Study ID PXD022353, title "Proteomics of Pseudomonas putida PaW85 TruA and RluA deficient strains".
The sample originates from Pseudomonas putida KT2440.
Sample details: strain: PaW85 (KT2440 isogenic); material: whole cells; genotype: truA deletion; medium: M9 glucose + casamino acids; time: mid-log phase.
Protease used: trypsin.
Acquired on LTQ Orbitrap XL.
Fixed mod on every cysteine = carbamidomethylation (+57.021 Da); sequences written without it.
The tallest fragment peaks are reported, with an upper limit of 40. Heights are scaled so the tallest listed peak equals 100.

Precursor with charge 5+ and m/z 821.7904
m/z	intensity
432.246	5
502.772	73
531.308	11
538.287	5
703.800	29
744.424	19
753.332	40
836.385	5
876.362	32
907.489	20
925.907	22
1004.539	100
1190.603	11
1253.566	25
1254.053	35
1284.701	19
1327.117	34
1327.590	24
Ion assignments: 432.25 y4, 531.31 y5, 744.42 y7, 907.49 y8, 1004.54 y9, 502.77 y9 2+, 538.29 y10 2+, 1190.60 y11, 703.80 b12 2+, 753.33 b13 2+, 876.36 b15 2+, 925.91 b16 2+, 1253.57 b23 2+, 1327.12 b24 2+
Leading candidate: AKYHGYDNEQEAVMDVVNGKADAFVYDAPYNVVAVDK
Probability: 90%
Could also be: none close
Modified residues: none; Mass error: -1.3 ppm; Backbone bonds with an ion: 13 of 36; From protein: Amino acid ABC transporter, periplasmic amino acid-binding protein (PP_5024, Q88D05); Position in protein: 166-202; Neutral mass: 4103.916 Da; Stretches of unproven order: A1-A12, M14-D15, V17-A23, V25-Y26, N31-V32, A34-K37